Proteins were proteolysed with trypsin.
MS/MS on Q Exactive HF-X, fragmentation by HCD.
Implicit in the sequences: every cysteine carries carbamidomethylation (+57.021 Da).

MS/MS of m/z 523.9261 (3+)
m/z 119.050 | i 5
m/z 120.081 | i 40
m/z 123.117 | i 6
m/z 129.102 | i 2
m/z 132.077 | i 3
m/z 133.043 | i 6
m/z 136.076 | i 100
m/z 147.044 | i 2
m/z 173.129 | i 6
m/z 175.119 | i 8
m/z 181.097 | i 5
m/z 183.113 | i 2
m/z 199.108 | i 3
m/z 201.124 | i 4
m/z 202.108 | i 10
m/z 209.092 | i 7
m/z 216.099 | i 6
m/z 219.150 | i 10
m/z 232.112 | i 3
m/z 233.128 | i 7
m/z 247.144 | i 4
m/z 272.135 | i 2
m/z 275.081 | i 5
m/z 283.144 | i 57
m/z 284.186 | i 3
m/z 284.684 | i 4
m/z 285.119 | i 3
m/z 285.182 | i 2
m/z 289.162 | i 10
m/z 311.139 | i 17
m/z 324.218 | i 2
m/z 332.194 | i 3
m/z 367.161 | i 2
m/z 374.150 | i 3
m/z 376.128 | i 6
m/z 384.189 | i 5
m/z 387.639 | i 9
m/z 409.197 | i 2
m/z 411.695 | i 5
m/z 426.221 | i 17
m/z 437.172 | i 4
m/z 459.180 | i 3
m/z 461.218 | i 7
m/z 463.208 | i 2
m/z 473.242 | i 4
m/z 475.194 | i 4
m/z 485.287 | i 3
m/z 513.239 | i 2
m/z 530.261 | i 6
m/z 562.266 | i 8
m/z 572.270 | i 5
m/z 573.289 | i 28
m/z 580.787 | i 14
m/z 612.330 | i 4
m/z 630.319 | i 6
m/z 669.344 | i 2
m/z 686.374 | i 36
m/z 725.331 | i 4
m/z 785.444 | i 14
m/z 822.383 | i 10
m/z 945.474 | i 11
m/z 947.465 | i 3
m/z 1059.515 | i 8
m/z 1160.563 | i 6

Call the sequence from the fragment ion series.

For the precursor at m/z 523.9261 in charge state 3+, the neutral mass is 1568.756 Da.

y ladder from the C-terminus, baseline water + proton = 19.018:
y1 175.119: +156.101 = R
y2 289.162: +114.043 = N
y3 426.221: +137.059 = H
y4 573.289: +147.068 = F
y5 686.374: +113.085 = L/I
y6 785.444: +99.070 = V
y7 945.474: +160.030 = C(+57.02)
y8 1059.515: +114.041 = N
y9 1160.563: +101.048 = T
From the final y ion to the whole peptide (MH+): 409.20 = a gap, left open

So far the sequence reads {409.20}TNCVLFHNR, with masses in place of the unread parts. L = Leu or Ile.

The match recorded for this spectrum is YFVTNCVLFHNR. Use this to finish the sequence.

YFV weighs 409.200, for the gap of 409.20.
Calculated mass 1568.756 Da; observed 1568.756 Da.

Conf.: 0.99
Interpreted peaks: 136.076 = Y immonium; 283.144 = a2; 120.081 = F immonium; 686.374 = y5; 573.289 = y4; 426.221 = y3; 311.139 = b2; 785.444 = y6; 580.787 = y9 2+; 945.474 = y7; 289.162 = y2; 219.150 = int. FV-CO; 175.119 = y1; 1059.515 = y8; 530.261 = y8 2+; 630.319 = y10 2+; 1160.563 = y9; 133.043 = C(cam) immonium; 173.129 = int. VT-CO; 216.099 = int. TN; 376.128 = int. TNC; 275.081 = int. NC; 572.270 = y9-NH3 2+; 201.124 = int. VT; 473.242 = y7 2+; 247.144 = int. FV; 475.194 = int. VTNC; 374.150 = int. NCV; 409.197 = y3-NH3; 272.135 = y2-NH3; 669.344 = y5-NH3; 183.113 = int. VT-H2O